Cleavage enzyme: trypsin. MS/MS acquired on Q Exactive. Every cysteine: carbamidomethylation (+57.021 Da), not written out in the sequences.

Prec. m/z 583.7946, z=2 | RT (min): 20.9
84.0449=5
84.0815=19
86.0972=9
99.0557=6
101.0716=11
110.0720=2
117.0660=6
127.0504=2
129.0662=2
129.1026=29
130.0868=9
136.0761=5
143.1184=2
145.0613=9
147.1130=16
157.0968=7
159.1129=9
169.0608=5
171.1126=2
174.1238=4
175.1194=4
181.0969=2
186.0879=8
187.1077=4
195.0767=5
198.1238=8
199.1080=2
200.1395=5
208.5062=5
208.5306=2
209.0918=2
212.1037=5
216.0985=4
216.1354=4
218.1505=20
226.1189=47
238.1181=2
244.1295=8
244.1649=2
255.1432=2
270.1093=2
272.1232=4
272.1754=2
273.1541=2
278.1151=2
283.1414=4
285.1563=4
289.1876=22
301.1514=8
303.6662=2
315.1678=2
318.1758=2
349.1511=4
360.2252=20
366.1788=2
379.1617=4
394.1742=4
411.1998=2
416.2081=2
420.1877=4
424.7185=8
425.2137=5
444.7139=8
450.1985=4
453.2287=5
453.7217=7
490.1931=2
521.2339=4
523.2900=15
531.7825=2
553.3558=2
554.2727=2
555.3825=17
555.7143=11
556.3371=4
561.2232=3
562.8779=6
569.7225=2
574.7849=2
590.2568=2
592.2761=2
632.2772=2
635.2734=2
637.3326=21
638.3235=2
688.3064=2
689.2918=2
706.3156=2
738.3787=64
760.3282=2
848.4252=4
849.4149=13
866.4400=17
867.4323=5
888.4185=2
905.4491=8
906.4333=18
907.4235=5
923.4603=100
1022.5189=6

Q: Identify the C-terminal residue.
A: Lysine (K).

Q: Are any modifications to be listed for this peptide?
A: No modifications to list.

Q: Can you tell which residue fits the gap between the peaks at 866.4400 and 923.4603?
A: A difference of 57.0203 is observed; it matches glycine (G), residue mass 57.0215.

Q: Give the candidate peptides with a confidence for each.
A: GSVGQTNYAAAK [near certain]

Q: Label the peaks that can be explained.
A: 84.04 -> imm. Q-NH3, 84.08 -> imm. K-NH3, 101.07 -> imm. Q, 117.07 -> a2, 127.05 -> b2-H2O, 129.10 -> y1-H2O, 130.09 -> y1-NH3, 136.08 -> imm. Y, 145.06 -> b2, 147.11 -> y1, 157.10 -> int VG, 159.11 -> int SV-CO, 186.09 -> int GQ, 187.11 -> int SV, 200.14 -> y2-H2O, 216.10 -> int TN, 216.14 -> a3, 218.15 -> y2, 226.12 -> b3-H2O, 244.13 -> b3, 273.15 -> a4, 278.12 -> int NY, 283.14 -> b4-H2O, 285.16 -> int VGQ, 289.19 -> y3, 301.15 -> b4, 349.15 -> int NYA, 360.23 -> y4, 379.16 -> int TNY, 411.20 -> b5-H2O, 420.19 -> int NYAA, 424.72 -> y8-H2O^2+, 425.21 -> y8-NH3^2+, 450.20 -> int TNYA, 453.23 -> y9-H2O^2+, 453.72 -> y9-NH3^2+, 523.29 -> y5, 574.78 -> precursor-H2O^2+, 637.33 -> y6, 738.38 -> y7, 848.43 -> y8-H2O, 849.41 -> y8-NH3, 866.44 -> y8, 905.45 -> y9-H2O, 906.43 -> y9-NH3, 923.46 -> y9